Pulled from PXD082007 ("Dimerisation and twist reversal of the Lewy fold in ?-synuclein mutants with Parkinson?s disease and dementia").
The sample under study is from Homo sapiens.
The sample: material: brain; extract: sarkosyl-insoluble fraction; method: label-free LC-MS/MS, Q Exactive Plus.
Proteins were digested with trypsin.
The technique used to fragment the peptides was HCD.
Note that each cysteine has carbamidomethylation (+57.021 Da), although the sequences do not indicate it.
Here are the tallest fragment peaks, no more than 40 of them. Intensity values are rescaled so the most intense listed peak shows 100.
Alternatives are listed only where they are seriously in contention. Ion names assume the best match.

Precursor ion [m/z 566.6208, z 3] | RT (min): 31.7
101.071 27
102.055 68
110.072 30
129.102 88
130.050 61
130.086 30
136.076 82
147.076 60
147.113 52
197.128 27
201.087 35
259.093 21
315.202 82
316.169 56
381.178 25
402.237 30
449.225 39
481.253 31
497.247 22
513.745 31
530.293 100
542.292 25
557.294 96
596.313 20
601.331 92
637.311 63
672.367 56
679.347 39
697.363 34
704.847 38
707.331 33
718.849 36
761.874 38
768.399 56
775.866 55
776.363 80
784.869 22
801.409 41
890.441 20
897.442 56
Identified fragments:
| m/z | ion |
|---|---|
| 102.055 | immonium E |
| 129.102 | y1-H2O |
| 130.086 | y1-NH3 |
| 147.113 | y1 |
| 201.087 | internal-AE |
| 259.093 | internal-EE |
| 315.202 | y3 |
| 402.237 | y4 |
| 449.225 | b9^2 |
| 497.247 | b5 |
| 513.745 | b10^2 |
| 530.293 | y6 |
| 596.313 | b6 |
| 601.331 | y7 |
| 672.367 | y8 |
| 679.347 | b7-H2O |
| 697.363 | b7 |
| 768.399 | b8 |
| 801.409 | y9 |
| 897.442 | b9 |
Best candidate: APRGDVTAEEAAGASPAK
Est. probability: 99%
Error: +1.5 ppm
Matched intensity: 52%
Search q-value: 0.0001
Source protein: MARCKS-related protein (MARCKSL1, P49006)
Residues: 8-25
Protein's organism: Homo sapiens
Precursor neutral mass: 1696.841 Da